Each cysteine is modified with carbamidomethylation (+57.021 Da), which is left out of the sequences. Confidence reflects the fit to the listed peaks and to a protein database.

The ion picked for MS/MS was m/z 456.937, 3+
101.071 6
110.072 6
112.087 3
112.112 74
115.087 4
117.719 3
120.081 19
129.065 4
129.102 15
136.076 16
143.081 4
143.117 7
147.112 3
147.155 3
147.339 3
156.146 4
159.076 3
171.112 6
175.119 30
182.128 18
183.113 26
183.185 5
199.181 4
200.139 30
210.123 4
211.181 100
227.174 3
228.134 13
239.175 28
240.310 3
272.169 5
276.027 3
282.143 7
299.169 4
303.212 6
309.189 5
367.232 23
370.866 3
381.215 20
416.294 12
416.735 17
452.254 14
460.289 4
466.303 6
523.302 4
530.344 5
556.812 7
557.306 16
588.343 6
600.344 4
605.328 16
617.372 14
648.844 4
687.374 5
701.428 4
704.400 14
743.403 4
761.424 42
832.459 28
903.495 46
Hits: {"[Delta:H(2)C(2)]-VIQVAAGSSNLKR": "90%"}
Monoisotopic mass: 1367.7885 Da; Species: Homo sapiens; Precursor neutral mass: 1367.789 Da; Order taken from the database: V1-I2
What each peak is: 101.07 Q immonium, 112.09 R-17 immonium, 115.09 internal-AA-28, 129.07 internal-AG, 143.08 internal-AA, 143.12 internal-VA-28, 171.11 internal-VA, 175.12 y1, 200.14 y3-17^2, 211.18 a2, 228.13 internal-QV, 239.18 b2, 299.17 internal-QVA, 303.21 y2, 309.19 y5^2, 367.23 b3, 381.22 y7^2, 416.29 y3, 416.74 y8^2, 452.25 y9^2, 466.30 b4, 530.34 y4, 556.81 y11-18^2, 557.31 y11-17^2, 600.34 y5-17, 617.37 y5, 687.37 y6-17, 704.40 y6, 743.40 y7-18, 761.42 y7, 832.46 y8, 903.50 y9

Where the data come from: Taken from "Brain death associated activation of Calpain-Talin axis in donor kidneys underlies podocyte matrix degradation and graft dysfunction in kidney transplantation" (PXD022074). Organism: Homo sapiens. Digestion was done with trypsin. MS instrument: Q Exactive HF.